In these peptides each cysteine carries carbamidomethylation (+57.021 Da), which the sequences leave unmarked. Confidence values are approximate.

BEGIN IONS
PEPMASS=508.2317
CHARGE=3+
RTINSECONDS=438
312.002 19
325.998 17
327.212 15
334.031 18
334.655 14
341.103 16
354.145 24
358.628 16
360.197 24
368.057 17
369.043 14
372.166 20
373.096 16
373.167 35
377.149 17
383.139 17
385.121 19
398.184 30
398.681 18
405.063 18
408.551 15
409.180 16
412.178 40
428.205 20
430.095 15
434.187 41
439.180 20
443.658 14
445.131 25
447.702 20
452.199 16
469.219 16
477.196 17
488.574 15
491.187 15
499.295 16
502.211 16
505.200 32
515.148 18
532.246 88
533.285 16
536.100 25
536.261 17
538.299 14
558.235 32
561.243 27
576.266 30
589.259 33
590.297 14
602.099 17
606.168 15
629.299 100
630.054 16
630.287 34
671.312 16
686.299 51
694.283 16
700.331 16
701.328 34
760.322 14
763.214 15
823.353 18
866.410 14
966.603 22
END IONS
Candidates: {"SFHWQHAPPQCK": "fairly confident"}
Backbone bonds with an ion: 6 of 11
Neutral mass: 1521.673 Da
Assignments:
- y5, 629.299
- y4, 532.246
- b5, 686.299
- b6(2+), 412.178
- b4, 558.235
- y9(2+), 576.266
- b3-H2O, 354.145
- b7(2+), 447.702
- b7-NH3(2+), 439.180
- b3, 372.166
- b6, 823.353
- internal-HWQ, 452.199
- y6, 700.331

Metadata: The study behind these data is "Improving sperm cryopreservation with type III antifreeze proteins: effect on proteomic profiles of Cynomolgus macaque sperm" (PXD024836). Recorded for this sample: organism: Macaca fascicularis; material: sperm. The protein sample was treated with trypsin for digestion. What were the spectra measured on? timsTOF Pro.